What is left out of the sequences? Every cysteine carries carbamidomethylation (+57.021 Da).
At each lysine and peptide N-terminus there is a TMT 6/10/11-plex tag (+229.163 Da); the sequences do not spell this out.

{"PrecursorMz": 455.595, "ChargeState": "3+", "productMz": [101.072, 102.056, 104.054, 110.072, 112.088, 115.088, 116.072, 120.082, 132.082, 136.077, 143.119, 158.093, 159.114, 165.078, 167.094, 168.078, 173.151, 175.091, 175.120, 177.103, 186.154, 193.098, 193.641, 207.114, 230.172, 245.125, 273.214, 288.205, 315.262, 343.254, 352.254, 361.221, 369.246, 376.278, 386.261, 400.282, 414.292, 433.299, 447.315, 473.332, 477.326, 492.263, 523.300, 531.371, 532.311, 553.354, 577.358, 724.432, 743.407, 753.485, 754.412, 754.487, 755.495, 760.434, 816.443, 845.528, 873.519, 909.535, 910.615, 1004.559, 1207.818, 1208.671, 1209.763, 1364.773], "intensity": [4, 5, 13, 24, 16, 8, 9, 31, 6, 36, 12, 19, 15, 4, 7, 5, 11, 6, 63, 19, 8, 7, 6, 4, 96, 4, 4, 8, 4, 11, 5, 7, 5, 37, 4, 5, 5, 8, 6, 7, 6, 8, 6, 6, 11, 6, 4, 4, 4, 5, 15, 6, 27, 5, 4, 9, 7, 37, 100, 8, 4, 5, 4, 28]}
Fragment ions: y1 175.120, y3 361.221, y4 492.263, y7 816.443, b1++ 193.641, b4 760.434, b5 873.519, b6 1004.559, y1-NH3 158.093, y2-NH3 245.125, b2-NH3 532.311, b4-NH3 743.407, a5 845.528, parent 1364.773, imm M 104.054, imm R-NH3 112.088, imm Y 136.077, tag ion 230.172
Match: RYPNLMVSR - 0.99
Modifications: only the fixed ones
Elemental formula: C57[13C]4H102N17[15N]O15S
Calculated monoisotopic mass: 1363.7597 Da
Matched intensity: 39%
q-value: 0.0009
Protein match: Histidinol-phosphate aminotransferase (hisC, Q0KDI1)
Taxon: Cupriavidus necator

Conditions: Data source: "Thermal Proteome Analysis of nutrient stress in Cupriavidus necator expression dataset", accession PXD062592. Source species: Cupriavidus necator H16. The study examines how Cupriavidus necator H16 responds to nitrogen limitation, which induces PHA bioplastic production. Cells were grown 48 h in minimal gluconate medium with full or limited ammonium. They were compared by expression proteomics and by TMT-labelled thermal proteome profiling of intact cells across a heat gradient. Experimental condition: strain: H16; material: cells. Protein digestion was performed with trypsin. The instrument was Q Exactive. Multiply charged fragments may be listed at their singly charged m/z, since the data were charge-deconvoluted.